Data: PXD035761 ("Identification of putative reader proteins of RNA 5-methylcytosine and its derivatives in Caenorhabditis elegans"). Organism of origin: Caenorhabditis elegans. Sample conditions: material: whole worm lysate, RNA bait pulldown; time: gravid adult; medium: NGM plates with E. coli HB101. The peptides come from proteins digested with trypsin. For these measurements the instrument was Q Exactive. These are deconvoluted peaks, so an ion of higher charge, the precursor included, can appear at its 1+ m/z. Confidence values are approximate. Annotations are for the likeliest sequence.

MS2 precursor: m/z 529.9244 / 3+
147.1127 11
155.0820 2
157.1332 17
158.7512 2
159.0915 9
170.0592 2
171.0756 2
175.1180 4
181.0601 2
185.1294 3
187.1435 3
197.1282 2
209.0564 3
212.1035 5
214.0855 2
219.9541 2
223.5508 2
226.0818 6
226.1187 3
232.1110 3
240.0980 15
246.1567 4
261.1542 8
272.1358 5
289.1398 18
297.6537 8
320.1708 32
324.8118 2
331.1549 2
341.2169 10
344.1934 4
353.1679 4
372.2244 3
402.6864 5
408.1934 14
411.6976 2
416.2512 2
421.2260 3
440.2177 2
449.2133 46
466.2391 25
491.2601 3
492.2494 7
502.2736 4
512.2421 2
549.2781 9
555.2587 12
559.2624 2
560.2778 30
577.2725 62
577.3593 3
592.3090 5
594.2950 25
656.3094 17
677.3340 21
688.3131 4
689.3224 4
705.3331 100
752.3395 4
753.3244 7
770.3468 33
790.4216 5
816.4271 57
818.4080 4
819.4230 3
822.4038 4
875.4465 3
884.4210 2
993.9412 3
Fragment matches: y1 (147.1127); y2 (261.1542); y3 (408.1934); y4 (555.2587); y5 (656.3094); y6 (770.3468); b2 (320.1708); b3 (449.2133); b4 (577.2725); b4²⁺ (289.1398); b5 (705.3331); b5²⁺ (353.1679); b6 (818.4080); y3-CH4SO (344.1934); y4-CH4SO (491.2601); y5-CH4SO (592.3090); y6-H2O (752.3395); y6-NH3 (753.3244); b4-H2O (559.2624); b5-NH3 (688.3131); a3 (421.2260); a4 (549.2781); a5 (677.3340); a6 (790.4216)
Shortlist:
#1 RYEQQLNTFM(+15.99)NK - firm
Mods: oxidation on M10
Elemental formula: C68H106N20O22S
Precursor error: +0.2 ppm
Intensity explained: 58%
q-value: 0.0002
Organism: Caenorhabditis elegans
Neutral mass: 1586.751 Da
Order not shown by the fragments: R1-Y2